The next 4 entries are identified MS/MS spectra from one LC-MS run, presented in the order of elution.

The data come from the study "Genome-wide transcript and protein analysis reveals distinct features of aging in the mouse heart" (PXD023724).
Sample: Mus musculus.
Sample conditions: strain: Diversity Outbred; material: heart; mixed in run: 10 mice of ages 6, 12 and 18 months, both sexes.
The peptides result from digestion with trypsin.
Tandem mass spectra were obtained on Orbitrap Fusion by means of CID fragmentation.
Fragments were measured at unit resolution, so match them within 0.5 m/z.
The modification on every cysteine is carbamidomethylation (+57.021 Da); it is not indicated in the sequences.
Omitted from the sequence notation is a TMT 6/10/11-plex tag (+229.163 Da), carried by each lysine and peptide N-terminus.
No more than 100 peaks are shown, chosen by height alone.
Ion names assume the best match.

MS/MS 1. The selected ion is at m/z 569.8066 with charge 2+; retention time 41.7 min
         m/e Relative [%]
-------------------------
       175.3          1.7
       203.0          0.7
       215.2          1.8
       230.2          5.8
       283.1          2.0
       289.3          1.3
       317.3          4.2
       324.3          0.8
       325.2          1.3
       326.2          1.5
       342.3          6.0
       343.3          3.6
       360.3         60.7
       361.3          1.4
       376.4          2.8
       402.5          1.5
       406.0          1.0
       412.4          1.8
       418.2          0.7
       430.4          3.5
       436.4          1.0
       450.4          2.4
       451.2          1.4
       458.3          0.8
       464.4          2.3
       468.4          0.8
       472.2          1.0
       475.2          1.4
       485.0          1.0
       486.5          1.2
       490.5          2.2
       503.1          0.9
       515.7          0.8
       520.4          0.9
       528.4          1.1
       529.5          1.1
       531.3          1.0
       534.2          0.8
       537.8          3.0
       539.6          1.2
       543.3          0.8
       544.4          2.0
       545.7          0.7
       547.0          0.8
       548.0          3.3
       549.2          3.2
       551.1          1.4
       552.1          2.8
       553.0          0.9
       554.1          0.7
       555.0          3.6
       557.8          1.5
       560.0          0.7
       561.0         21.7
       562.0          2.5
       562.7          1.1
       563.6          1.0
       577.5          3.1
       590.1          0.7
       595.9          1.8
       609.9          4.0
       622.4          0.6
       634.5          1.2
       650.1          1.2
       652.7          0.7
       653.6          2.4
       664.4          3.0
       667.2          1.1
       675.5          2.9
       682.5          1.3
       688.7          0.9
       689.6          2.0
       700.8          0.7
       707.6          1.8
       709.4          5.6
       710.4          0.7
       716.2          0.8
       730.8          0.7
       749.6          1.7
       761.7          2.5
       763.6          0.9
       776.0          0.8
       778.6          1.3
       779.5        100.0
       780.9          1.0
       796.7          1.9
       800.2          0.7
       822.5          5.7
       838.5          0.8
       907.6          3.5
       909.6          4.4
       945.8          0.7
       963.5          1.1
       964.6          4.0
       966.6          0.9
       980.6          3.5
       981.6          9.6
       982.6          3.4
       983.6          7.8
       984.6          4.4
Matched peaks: 360.3 (y3 +QGR) | 709.4 (y6 +FSD) | 822.5 (y7 +L) | 317.3 (b1 +S) | 430.4 (b2 +L) | 577.5 (b3 +F) | 664.4 (b4 +S) | 779.5 (b5 +D) | 907.6 (b6 +Q) | 964.6 (b7 +G) | 342.3 (y3-18) | 561.0 (p-18(2+)) | 361.3 (y3 13C) | 710.4 (y6 13C)
Likeliest peptide: SLFSDQGR - secure
Calculated monoisotopic mass: 1137.5981 Da | Taxon: Mus musculus | Measured neutral mass: 1137.599 Da

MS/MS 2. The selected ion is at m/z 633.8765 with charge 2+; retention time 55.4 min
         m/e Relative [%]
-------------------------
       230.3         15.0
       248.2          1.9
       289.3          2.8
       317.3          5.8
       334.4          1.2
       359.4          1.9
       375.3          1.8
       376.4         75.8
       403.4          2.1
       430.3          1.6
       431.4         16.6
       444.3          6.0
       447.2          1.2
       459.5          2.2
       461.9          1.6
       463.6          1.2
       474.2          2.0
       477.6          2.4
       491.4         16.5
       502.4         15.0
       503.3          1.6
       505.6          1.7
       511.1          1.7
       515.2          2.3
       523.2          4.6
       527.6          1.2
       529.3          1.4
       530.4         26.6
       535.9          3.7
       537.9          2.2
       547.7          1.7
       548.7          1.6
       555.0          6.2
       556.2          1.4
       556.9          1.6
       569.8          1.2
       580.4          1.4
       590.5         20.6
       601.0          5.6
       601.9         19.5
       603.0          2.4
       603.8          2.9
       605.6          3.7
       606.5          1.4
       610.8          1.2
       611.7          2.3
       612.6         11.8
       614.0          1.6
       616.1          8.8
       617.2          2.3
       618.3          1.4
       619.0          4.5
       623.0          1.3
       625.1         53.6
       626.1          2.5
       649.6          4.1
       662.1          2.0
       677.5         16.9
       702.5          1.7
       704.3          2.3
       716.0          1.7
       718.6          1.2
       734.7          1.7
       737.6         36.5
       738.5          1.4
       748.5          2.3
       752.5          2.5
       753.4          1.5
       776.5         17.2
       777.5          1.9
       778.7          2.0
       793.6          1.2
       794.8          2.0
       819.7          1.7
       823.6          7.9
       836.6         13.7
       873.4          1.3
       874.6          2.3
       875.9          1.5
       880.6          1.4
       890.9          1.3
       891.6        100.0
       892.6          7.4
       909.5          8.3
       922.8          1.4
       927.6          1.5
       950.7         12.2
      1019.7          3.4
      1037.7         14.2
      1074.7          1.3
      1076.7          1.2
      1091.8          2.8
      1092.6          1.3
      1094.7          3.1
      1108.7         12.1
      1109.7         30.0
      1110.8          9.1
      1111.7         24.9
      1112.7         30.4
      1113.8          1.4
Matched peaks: 376.4 (y1 +K) | 491.4 (y2 +D) | 590.5 (y3 +V) | 737.6 (y4 +F) | 836.6 (y5 +V) | 950.7 (y6 +N) | 317.3 (b1 +S) | 431.4 (b2 +N) | 530.4 (b3 +V) | 677.5 (b4 +F) | 776.5 (b5 +V) | 891.6 (b6 +D) | 874.6 (b6-17) | 289.3 (a1) | 403.4 (a2) | 502.4 (a3) | 748.5 (a5) | 625.1 (p-18(2+)) | 738.5 (y4 13C) | 777.5 (b5 13C) | 892.6 (b6 13C)
Likeliest peptide: SNVFVDK - secure
Calculated monoisotopic mass: 1265.7385 Da | Taxon: Mus musculus | Measured neutral mass: 1265.738 Da

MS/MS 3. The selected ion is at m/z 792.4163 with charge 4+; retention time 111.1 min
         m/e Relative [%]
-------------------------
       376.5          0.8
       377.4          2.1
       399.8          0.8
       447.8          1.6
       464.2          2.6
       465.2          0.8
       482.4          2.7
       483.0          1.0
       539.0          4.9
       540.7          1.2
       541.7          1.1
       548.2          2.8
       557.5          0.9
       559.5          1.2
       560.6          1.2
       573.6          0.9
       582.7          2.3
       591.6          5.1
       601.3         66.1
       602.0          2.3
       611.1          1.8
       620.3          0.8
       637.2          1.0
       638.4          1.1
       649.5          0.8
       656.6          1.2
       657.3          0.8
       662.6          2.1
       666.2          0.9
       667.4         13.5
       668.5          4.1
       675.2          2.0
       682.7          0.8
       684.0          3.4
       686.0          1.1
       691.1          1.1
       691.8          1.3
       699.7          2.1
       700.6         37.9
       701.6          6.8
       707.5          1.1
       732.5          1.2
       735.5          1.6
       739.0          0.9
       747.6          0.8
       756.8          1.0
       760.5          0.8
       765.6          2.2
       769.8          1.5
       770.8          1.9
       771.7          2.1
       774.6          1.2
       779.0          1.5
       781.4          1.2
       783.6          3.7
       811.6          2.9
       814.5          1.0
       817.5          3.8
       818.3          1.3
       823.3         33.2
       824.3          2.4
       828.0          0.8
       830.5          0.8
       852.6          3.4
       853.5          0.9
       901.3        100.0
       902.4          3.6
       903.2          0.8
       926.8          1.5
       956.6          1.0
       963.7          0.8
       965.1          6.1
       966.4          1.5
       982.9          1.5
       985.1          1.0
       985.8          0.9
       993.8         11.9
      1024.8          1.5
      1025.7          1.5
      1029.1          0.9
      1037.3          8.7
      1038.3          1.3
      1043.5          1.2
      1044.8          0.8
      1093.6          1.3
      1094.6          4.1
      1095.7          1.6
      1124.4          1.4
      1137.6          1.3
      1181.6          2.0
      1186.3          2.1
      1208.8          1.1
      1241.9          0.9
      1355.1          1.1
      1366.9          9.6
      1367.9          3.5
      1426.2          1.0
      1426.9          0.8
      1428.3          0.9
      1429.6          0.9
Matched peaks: 852.6 (y12(2+)) | 901.3 (y13(2+) +P) | 601.3 (y13(3+)) | 965.1 (y14(2+) +Q) | 993.8 (y15(2+) +G) | 1037.3 (y16(2+) +S) | 823.3 (y20(3+)) | 700.6 (b4) | 1094.6 (b8) | 1366.9 (b11 +SGQ) | 701.6 (b4 13C) | 1095.7 (b8 13C) | 1367.9 (b11 13C)
Likeliest peptide: LQTQPPSLSGQPPMYSGTLDCFRK - probable
Calculated monoisotopic mass: 3165.6357 Da | Taxon: Mus musculus | Measured neutral mass: 3165.636 Da

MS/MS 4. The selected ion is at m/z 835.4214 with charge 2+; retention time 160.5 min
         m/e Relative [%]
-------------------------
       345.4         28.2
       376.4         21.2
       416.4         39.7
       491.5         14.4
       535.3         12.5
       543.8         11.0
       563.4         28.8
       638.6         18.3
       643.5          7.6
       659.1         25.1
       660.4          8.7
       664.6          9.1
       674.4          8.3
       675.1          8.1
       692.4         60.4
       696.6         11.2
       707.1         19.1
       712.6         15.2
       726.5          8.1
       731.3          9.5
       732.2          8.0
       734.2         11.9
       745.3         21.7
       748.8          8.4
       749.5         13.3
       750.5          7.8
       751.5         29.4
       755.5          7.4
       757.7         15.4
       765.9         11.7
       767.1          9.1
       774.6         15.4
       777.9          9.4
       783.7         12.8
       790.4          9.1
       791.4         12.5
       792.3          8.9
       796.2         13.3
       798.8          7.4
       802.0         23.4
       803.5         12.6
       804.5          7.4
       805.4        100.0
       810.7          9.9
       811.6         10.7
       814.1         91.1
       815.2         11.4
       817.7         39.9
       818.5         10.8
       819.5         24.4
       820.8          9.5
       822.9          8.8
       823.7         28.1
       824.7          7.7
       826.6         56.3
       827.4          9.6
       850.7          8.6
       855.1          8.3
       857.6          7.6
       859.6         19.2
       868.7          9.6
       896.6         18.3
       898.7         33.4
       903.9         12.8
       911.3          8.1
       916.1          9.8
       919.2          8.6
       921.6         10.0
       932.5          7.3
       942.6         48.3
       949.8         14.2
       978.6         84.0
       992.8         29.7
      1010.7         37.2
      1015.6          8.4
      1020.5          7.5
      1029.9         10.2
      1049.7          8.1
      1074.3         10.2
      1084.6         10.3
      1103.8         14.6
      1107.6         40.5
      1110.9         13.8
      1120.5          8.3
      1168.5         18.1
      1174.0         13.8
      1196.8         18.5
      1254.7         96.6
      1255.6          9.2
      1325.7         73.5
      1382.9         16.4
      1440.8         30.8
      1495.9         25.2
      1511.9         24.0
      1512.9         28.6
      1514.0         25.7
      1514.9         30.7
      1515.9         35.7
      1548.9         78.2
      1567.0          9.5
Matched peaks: 345.4 (y3 +GLR) | 660.4 (y5 +WE) | 774.6 (y6 +N) | 921.6 (y7 +F) | 978.6 (y8 +G) | 1107.6 (y9 +E) | 1254.7 (y10 +F) | 416.4 (b1 +W) | 563.4 (b2 +F) | 692.4 (b3 +E) | 749.5 (b4 +G) | 896.6 (b5 +F) | 1010.7 (b6 +N) | 1325.7 (b8 +WE) | 1495.9 (b10 +GL) | 643.5 (y5-17) | 674.4 (b3-18) | 826.6 (p-18(2+)) | 750.5 (b4 13C) | 1255.6 (y10 13C)
Likeliest peptide: WFEGFNWEGLR - secure
Calculated monoisotopic mass: 1668.8252 Da | Taxon: Mus musculus | Measured neutral mass: 1668.828 Da